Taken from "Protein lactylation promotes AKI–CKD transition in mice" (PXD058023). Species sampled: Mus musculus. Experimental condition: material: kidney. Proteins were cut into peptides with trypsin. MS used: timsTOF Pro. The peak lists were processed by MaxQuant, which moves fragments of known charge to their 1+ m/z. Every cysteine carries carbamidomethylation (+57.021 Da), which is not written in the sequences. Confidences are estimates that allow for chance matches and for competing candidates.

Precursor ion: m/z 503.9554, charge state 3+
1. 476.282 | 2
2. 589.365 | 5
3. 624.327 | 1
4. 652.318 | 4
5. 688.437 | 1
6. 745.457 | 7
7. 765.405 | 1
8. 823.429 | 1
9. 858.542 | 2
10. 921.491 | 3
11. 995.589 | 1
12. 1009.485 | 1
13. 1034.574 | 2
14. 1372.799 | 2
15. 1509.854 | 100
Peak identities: 476.282 (y4) | 589.365 (y5) | 624.327 (a4) | 652.318 (b4) | 688.437 (y6) | 745.457 (y7) | 765.405 (b5) | 858.542 (y8) | 921.491 (b7) | 995.589 (y9) | 1034.574 (b8) | 1372.799 (y11) | 1509.854 (p)
Peptide candidates: {"HYK[hydroxyisobutyryl]HLGVLSTLR": "probable"}
Mods: hydroxyisobutyrylation on K3
Monoisotopic mass: 1508.8463 Da
Precursor error: -1.3 ppm
Backbone bonds with an ion: 7 of 11
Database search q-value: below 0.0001
Protein match: Solute carrier family 25 member 16 (Slc25a16, Q8C0K5)
Residues: 70-81
Residues the ladder does not order: Y2-K3, S9-R12